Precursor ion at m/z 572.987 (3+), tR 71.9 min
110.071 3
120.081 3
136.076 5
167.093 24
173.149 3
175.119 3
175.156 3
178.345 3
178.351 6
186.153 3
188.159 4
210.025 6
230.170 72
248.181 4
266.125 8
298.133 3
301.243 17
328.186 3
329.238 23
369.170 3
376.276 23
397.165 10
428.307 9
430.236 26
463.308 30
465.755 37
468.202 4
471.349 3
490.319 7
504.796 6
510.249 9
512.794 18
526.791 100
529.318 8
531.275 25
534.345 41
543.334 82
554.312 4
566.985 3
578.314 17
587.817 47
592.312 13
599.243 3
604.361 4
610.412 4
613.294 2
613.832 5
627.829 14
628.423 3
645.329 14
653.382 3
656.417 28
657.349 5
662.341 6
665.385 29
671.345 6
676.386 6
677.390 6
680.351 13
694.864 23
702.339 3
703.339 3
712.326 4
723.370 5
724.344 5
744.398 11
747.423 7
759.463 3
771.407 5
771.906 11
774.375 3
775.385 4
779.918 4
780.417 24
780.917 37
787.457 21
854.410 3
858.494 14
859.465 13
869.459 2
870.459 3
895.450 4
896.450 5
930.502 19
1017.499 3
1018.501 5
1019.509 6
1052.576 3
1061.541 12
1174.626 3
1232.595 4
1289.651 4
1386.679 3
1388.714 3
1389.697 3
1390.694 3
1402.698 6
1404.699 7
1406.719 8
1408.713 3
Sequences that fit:
#1 [+229.1629]-VVDLMAH[+57.0215]MASK[+229.1629] | 90%
Mods: a TMT 6/10/11-plex tag on the N-terminus, carbamidomethylation on H7 and a TMT 6/10/11-plex tag on K11
Chemical formula: C69[13C]8H131N17[15N]2O20S2
Cleavages seen: 10 of 10
Protein match: Glyceraldehyde-3-phosphate dehydrogenase (GAPDH, P04406)
Residues: 324-334
Labelled peaks: y1 at 376.276; y2 at 463.308; y3 at 534.345; y4 at 665.385; y5 at 859.465; y5²⁺ at 430.236; y6 at 930.502; y6²⁺ at 465.755; y7 at 1061.541; y7²⁺ at 531.275; y8 at 1174.626; y8²⁺ at 587.817; y9 at 1289.651; y9²⁺ at 645.329; y10 at 1388.714; y10²⁺ at 694.864; b1 at 329.238; b2 at 428.307; b3 at 543.334; b4 at 656.417; b5 at 787.457; b6 at 858.494; b7 at 1052.576; b7²⁺ at 526.791; b8²⁺ at 592.312; b9²⁺ at 627.829; b10²⁺ at 671.345; b10-H2O²⁺ at 662.341; a1 at 301.243; a4 at 628.423; a5 at 759.463; p-H2O³⁺ at 566.985; int AH[+57.0215] at 266.125; int VDL at 328.186; int MAH[+57.0215] at 397.165; int AH[+57.0215]MA at 468.202; int LMAH[+57.0215] at 510.249; immonium H at 110.071; whole tag at 230.170

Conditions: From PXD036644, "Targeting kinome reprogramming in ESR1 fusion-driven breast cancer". Organisms in this study: Homo sapiens and Mus musculus. Sample conditions: material: patient-derived xenograft tumor; clinical group: ER-positive breast cancer; fraction: 04. Proteolysis was carried out with trypsin. Acquisition details: instrument LTQ Orbitrap, fragmentation HCD.